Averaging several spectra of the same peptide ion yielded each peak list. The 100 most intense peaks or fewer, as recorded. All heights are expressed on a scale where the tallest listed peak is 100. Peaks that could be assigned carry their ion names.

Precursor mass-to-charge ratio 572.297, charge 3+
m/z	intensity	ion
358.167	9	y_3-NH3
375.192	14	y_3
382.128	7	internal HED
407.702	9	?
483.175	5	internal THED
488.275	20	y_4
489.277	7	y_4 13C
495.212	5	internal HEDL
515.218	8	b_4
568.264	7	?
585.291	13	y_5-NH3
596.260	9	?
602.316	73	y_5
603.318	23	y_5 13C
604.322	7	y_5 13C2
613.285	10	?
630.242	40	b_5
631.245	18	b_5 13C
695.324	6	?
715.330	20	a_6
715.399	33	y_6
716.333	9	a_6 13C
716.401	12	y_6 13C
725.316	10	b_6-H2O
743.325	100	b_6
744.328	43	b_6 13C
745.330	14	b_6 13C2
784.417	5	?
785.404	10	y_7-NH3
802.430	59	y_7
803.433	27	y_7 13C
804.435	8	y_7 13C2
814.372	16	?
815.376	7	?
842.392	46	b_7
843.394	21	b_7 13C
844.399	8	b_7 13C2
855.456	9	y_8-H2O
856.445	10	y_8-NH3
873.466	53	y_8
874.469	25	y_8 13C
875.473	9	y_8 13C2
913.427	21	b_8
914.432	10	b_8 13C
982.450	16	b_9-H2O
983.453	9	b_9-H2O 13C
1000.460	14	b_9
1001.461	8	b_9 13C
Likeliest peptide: FTHEDLVASLNLNNK (prob. 0.99)
Modified residues: none | Theoretical neutral mass: 1713.8686 Da | Share of listed intensity explained: 92% | Residues whose order the peaks leave open: F1-E4, N13-K15

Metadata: Sample from Zea mays. Spectra were acquired by CID fragmentation.